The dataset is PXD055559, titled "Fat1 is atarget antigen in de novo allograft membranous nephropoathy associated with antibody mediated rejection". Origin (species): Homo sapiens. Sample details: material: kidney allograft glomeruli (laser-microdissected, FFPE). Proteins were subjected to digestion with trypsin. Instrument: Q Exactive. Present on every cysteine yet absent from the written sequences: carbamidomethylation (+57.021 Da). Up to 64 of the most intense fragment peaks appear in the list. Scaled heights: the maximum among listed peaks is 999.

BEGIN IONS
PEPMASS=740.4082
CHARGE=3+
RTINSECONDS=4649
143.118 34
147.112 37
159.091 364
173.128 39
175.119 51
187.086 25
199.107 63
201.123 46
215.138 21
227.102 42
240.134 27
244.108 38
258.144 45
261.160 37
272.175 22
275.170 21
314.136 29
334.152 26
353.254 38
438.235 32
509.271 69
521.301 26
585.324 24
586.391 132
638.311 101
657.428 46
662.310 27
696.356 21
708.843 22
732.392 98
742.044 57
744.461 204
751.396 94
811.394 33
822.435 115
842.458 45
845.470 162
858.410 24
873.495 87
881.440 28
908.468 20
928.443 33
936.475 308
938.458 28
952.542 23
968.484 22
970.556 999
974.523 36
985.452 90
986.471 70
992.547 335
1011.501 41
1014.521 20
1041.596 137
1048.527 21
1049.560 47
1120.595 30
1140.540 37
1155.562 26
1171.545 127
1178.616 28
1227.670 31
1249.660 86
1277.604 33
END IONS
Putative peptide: KEDLVFIFWAPESAPLK(+14.02)SK (prob. 0.80)
Neutral mass: 2218.203 Da
Fragment assignments: y(1) (147.112) | Imm-W (159.091) | b(3)²⁺ (187.086) | int. PE-CO (199.107) | int. PE (227.102) | b(2)-H2O (240.134) | b(2) (258.144) | int. FI (261.160) | int. PES (314.136) | int. FW (334.152) | int. PLK(+14.02) (353.254) | y(10)²⁺ (521.301) | b(5) (585.324) | y(5) (586.391) | y(6) (657.428) | b(6) (732.392) | y(7) (744.461) | b(7) (845.470) | y(8) (873.495) | y(9)-H2O (952.542) | y(9) (970.556) | b(8)-H2O (974.523) | b(8) (992.547) | y(10) (1041.596) | b(9) (1178.616) | y(11) (1227.670) | b(10) (1249.660)